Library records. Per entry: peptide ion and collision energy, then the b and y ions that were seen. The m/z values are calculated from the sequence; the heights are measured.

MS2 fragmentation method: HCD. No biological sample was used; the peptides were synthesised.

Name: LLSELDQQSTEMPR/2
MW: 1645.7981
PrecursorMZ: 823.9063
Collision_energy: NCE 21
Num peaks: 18
175.119 62 y1
272.172 87 y2
314.207 21 b3
403.212 52 y3
443.250 30 b4
532.255 24 y4
602.785 18 y10++
710.822 49 y12++
720.334 48 y6
799.420 22 b7
848.393 25 y7
927.478 20 b8
976.452 43 y8
1091.479 100 y9
1204.563 35 y10
1244.600 38 b11
1375.641 26 b12
1420.637 39 y12

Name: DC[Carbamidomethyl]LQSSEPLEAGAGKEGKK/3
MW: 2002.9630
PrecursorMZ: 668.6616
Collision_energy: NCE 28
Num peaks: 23
147.113 5 y1
276.065 84 b2
332.229 3 y3
389.149 22 b3
423.246 1 y9++
461.272 2 y4
487.767 2 y10++
517.208 6 b4
589.367 1 y5
592.835 41 y12++
604.240 3 b5
646.388 4 y6
657.357 8 y13++
700.873 26 y14++
717.425 3 y7
744.389 100 y15++
774.447 10 y8
808.418 61 y16++
820.314 2 b7
845.484 13 y9
864.960 67 y17++
974.527 6 y10
1184.663 11 y12

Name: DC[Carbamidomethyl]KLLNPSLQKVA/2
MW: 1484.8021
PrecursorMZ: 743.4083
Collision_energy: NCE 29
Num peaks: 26
189.123 14 y2
276.065 64 b2
317.218 55 y3
404.160 37 b3
445.277 22 y4
464.731 7 b8++
517.244 89 b4
558.361 8 y5
585.303 9 b10++
605.880 22 y11++
630.328 75 b5
645.393 6 y6
649.350 6 b11++
685.895 49 y12++
698.884 100 b12++
742.446 91 y7
744.371 68 b6
841.424 4 b7
856.489 53 y8
928.456 12 b8
969.573 39 y9
1041.540 26 b9
1082.657 38 y10
1169.598 41 b10
1210.752 12 y11
1297.693 8 b11

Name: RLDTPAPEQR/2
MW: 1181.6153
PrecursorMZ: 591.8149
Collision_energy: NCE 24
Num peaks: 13
175.119 18 y1
270.192 5 b2
303.178 100 y2
385.219 96 b3
486.267 11 b4
529.273 3 y4
654.357 20 b6
697.363 10 y6
798.410 79 y7
880.452 76 b8
913.437 6 y8
1008.511 11 b9
1026.521 7 y9

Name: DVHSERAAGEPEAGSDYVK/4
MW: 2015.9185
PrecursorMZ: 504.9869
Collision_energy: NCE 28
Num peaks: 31
147.113 6 y1
215.103 1 b2
246.181 4 y2
306.155 1 y5++
334.666 1 y6++
351.497 1 b10+++
352.162 7 b3
362.672 1 b6++
370.185 2 y7++
383.848 1 b11+++
398.191 2 b7++
409.245 6 y3
433.709 3 b8++
439.194 1 b4
462.220 10 b9++
483.232 4 y9++
524.271 6 y4
526.741 100 b10++
575.268 17 b11++
576.264 4 y11++
611.304 9 y5
639.789 31 b12++
668.325 38 y6
675.308 2 b13++
703.818 1 b14++
739.362 32 y7
795.374 2 b7
866.411 2 b8
868.405 3 y8
923.433 1 b9
1052.476 7 b10

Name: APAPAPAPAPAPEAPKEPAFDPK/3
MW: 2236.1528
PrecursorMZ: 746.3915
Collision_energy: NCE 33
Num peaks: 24
147.113 17 y1
169.097 94 b2
240.134 57 b3
244.166 100 y2
337.187 58 b4
408.224 29 b5
505.277 16 b6
550.293 4 y10++
576.314 21 b7
663.340 19 y12++
674.351 14 y6
698.859 5 y13++
717.891 5 b16++
744.404 14 b9
747.385 69 y14++
831.430 26 y16++
866.949 6 y17++
912.494 11 b11
915.475 17 y18++
999.520 11 y20++
1028.541 15 y9
1306.679 15 b15
1325.674 14 y12
1493.763 8 y14

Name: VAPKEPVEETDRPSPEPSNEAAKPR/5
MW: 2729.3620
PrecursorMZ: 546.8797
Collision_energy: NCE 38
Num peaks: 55
136.589 1 y2++
171.113 100 b2
175.119 15 y1
200.637 2 y3++
236.156 6 y4++
268.166 1 b3
271.674 23 y5++
272.172 69 y2
311.682 6 b6++
323.842 5 y9+++
336.195 7 y6++
393.217 11 y7++
396.261 1 b4
400.267 21 y3
436.733 8 y8++
471.304 54 y4
485.259 57 y9++
512.595 1 b14+++
512.602 1 y14+++
525.303 10 b5
540.782 2 b10++
542.341 56 y5
549.781 1 y10++
550.945 1 y15+++
584.627 3 y16+++
598.307 3 y11++
622.356 6 b6
627.641 1 y17+++
641.823 1 y12++
670.656 2 y18+++
671.383 19 y6
690.349 1 y13++
703.678 1 y19+++
721.424 1 b7
730.350 4 b20+++
736.029 6 y20+++
768.389 10 b14++
768.400 10 y14++
779.044 1 y21+++
785.426 19 y7
816.915 1 b15++
821.742 1 y22+++
825.913 2 y15++
872.458 18 y8
876.437 8 y16++
940.958 8 y17++
969.511 24 y9
1005.480 19 y18++
1055.014 9 y19++
1080.557 1 b10
1095.021 1 b20++
1098.554 2 y10
1103.540 3 y20++
1195.584 1 b11
1195.607 1 y11

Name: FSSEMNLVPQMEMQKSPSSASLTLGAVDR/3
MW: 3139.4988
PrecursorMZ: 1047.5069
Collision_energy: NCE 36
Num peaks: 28
175.119 51 y1
235.108 12 b2
290.146 7 y2
389.214 8 y3
451.182 9 b4
460.251 5 y4
517.273 25 y5
582.223 4 b5
630.357 16 y6
637.341 2 y13++
696.266 5 b6
731.405 20 y7
809.350 6 b7
844.489 11 y8
908.418 2 b8
931.521 17 y9
938.975 2 y18++
1002.558 11 y10
1089.590 12 y11
1117.051 12 y21++
1166.585 2 y22++
1176.622 11 y12
1273.675 100 y13
1360.707 68 y14
1488.802 28 y15
1616.860 11 y16
1747.901 7 y17
1876.943 3 y18

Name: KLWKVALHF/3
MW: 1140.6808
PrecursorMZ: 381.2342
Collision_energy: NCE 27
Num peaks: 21
166.086 56 y1
242.186 7 b2
244.137 2 y4++
278.684 2 b4++
293.671 10 y5++
303.145 83 y2
328.218 5 b5++
357.719 9 y6++
416.229 23 y3
420.279 1 b7++
428.266 27 b3
450.758 26 y7++
487.266 100 y4
488.808 12 b8++
507.300 40 y8++
556.361 21 b4
586.335 53 y5
714.430 37 y6
726.466 2 b6
839.550 2 b7
900.509 6 y7